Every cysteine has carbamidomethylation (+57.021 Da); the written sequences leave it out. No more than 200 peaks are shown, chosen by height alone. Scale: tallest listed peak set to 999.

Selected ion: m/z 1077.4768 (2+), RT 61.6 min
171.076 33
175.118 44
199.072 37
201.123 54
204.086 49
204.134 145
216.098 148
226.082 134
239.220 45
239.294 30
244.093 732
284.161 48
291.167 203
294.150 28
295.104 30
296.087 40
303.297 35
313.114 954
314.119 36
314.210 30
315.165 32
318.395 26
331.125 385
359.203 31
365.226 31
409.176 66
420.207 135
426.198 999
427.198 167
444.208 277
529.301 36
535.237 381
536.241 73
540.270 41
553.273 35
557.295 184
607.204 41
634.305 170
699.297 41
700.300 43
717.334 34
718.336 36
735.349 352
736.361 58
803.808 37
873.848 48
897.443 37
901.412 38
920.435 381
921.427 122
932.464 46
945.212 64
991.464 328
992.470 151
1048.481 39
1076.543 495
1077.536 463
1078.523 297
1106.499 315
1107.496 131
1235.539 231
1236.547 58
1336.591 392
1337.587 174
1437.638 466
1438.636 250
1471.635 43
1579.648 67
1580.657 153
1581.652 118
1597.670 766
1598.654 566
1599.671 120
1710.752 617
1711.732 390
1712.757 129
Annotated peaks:
  204.134 y2+
  291.167 y3+
  420.207 y4+
  535.237 y5+
  634.305 y6+
  735.349 y7+
  920.435 y9+
  991.464 y10+
  1106.499 y11+
  1235.539 y12+
  1336.591 y13+
  1437.638 y14+
  1597.670 y15+
  1710.752 y16+
  244.093 b2+
  331.125 b3+
  444.208 b4+
  557.295 b5+
  1579.648 y15-H2O+
  1580.657 y15-NH3+
  226.082 b2-H2O+
  313.114 b3-H2O+
  426.198 b4-H2O+
  540.270 b5-NH3+
  700.300 b6-NH3+
  901.412 b8-H2O+
  216.098 a2+
  529.301 a5+
  201.123 int(SI)
  314.210 int(SII)
  314.119 b3-H2O+ isotope
  427.198 b4-H2O+ isotope
  536.241 y5+ isotope
  992.470 y10+ isotope
  1107.496 y11+ isotope
  1236.547 y12+ isotope
  1337.587 y13+ isotope
  1438.636 y14+ isotope
  1581.652 y15-NH3+ isotope
Proposed peptides:
1. NESIICTTEDAGQTVDESGK [high]
Mods: only the fixed ones
Theoretical neutral mass: 2152.9430 Da
Precursor error: -1.8 ppm
Explained intensity: 73%
Cleavages seen: 16 of 19
Protein: Serologically defined colon cancer antigen 1 (GL50803_004043, A8BMB1)
Protein positions: 770-789

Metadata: The specimen is from Giardia lamblia ATCC 50803. Trophozoites grown to 80% confluence in TYI-S-33, PBS-washed pellets lysed in octyl glucopyranoside/6 M urea, reduced, alkylated, on-filter trypsin digest; label-free 150 min C18 reversed-phase gradient on Q Exactive Plus Orbitrap. The sample: material: trophozoite cells; medium: TYI-S-33; strain: WB-C6; genotype: parental, metronidazole sensitive. The proteins were cleaved with trypsin. The instrument in this experiment was Q Exactive Plus; ions were fragmented by HCD.